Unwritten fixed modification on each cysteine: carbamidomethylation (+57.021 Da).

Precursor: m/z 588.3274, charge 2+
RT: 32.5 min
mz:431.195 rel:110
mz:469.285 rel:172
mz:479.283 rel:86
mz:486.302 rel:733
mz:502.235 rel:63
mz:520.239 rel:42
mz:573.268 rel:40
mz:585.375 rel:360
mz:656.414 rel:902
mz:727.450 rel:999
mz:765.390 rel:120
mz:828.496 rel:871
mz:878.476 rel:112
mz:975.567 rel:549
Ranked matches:
- AEFTAAVPLTR (0.99)
PTMs: none
Mass error: +4.8 ppm
Intensity explained: 96%
Bond coverage: 6 of 10
Residues the ladder does not order: A1-E2, P8-R11
Peak labels: b(4)-H2O (431.195); y(4)-NH3 (469.285); y(9)-H2O++ (479.283); y(4) (486.302); b(5)-H2O (502.235); b(5) (520.239); b(6)-H2O (573.268); y(5) (585.375); y(6) (656.414); y(7) (727.450); y(8) (828.496); y(9) (975.567)

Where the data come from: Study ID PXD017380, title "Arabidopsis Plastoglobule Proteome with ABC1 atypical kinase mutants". Source species: Arabidopsis thaliana. The protein sample was treated with trypsin for digestion. The measurements were made on Q Exactive.